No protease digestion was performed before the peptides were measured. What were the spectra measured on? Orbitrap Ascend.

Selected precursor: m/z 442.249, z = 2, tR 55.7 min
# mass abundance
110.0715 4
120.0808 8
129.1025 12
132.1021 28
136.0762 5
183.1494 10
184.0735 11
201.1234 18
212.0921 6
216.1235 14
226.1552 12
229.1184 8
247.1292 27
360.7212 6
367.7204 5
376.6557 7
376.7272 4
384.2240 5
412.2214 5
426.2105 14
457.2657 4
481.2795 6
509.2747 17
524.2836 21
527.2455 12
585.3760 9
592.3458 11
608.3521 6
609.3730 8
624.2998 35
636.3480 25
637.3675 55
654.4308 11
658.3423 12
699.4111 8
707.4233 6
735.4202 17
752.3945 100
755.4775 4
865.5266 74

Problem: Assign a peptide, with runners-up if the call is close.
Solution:
* KPPGSGLDL | 99%

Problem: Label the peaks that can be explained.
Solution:
mz,ion
132.1021,y1 +L
247.1292,y2 +D
658.3423,y7
226.1552,b2 +KP
524.2836,b6
637.3675,b7 +L
752.3945,b8 +D
229.1184,y2-H2O
609.3730,a7
412.2214,internal PGSGL
509.2747,internal PPGSGL
527.2455,internal PGSGLD

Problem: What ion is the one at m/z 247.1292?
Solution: m/z 247.1292 is y2: the last 2 residues (DL), charge 1+.

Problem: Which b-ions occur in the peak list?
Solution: b2, b6, b7 and b8.

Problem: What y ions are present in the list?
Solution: y1, y2 and y7.

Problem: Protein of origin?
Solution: CD99 antigen-like protein 2 (CD99L2, Q8TCZ2), residues 65 to 73.